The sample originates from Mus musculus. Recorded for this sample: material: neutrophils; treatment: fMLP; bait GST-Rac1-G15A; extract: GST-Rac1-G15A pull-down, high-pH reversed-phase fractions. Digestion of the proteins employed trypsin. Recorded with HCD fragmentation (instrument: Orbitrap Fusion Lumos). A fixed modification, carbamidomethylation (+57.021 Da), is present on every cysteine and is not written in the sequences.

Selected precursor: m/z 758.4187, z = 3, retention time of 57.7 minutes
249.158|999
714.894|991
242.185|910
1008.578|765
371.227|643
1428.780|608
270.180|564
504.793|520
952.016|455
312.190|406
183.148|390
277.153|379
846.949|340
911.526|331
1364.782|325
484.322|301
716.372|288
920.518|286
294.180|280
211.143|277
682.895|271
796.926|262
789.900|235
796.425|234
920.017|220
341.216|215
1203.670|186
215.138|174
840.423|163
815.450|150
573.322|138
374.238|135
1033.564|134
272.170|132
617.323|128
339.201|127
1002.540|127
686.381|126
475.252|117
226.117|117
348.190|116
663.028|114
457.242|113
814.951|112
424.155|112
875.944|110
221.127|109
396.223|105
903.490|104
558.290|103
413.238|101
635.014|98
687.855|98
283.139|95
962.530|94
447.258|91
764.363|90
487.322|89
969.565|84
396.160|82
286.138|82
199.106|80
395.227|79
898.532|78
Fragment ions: 242.185 (a2), 270.180 (b2), 283.139 (int(PQG)), 294.180 (int(LTP-H2O)), 312.190 (int(LTP)), 341.216 (int(IGAV)), 371.227 (b3), 374.238 (y4), 396.223 (int(PQGL)), 413.238 (int(TPIT)), 475.252 (int(PITY)), 487.322 (y5), 635.014 (y18+++), 682.895 (y14-CH4SO++), 714.894 (y14++), 796.425 (y15++), 796.926 (y15++ isotope), 814.951 (y16-CH4SO++), 815.450 (y16-CH4SO++ isotope), 846.949 (y16++), 898.532 (y9-CH4SO), 903.490 (y17++), 920.017 (y18-CH4SO++), 920.518 (y18-CH4SO++ isotope), 952.016 (y18++), 962.530 (y9), 969.565 (y10-CH4SO), 1002.540 (y19++), 1033.564 (y10), 1203.670 (y12), 1364.782 (y14-CH4SO), 1428.780 (y14)
Suggested sequence: K(fo)LTPITYPQGLAM(ox)AKEIGAVK
Probability: 90%
Formula: C103H173N25O30S | Calculated monoisotopic mass: 2272.2501 Da | Backbone bonds with an ion: 11 of 20 | Protein match: Ras-related C3 botulinum toxin substrate 1 (Rac1, P63001) | Taxon: Mus musculus | Precursor neutral mass: 2272.234 Da | Stretches of unproven order: K1-L2, P8-Q9, G10-L11, M13-E16, G18-K21